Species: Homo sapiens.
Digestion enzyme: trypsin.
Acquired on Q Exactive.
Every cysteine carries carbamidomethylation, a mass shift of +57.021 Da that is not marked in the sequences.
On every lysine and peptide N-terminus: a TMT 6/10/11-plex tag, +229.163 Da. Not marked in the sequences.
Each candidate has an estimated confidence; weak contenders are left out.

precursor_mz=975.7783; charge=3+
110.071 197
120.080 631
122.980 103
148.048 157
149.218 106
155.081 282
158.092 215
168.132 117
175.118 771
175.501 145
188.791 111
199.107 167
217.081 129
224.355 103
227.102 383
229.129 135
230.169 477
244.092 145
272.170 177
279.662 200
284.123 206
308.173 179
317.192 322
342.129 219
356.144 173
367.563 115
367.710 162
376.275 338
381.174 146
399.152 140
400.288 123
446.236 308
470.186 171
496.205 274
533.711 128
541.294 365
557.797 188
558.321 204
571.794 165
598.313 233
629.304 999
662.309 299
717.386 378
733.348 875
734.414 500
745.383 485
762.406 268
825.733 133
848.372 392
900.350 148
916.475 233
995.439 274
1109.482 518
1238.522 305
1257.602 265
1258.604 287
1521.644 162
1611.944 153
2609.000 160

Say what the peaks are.
mz,ion
175.118,y1
317.192,y3
446.236,y4
662.309,y6
733.348,y7
848.372,y8
995.439,y9
1109.482,y10
1238.522,y11
1521.644,y14
558.321,b3
279.662,b3++
308.173,b4++
762.406,b5
916.475,b7
571.794,b9++
1257.602,b10
629.304,b10++
158.092,y1-NH3
229.129,y2-NH3
541.294,b3-NH3
598.313,b4-NH3
745.383,b5-NH3
734.414,a5
155.081,int(PG)
199.107,int(PE-CO)
217.081,int(SE)
227.102,int(PE)
244.092,int(EN)
284.123,int(GPE)
342.129,int(PED)
356.144,int(PEE)
381.174,int(PGPE)
399.152,int(GPED)
470.186,int(PEEN)
496.205,int(PGPED)
120.080,immonium F
230.169,intact tag
1258.604,b10 M+1

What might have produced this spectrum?
GRDGFPGPEDFGPEENFDASEEAAR
Confidence in the match: 99%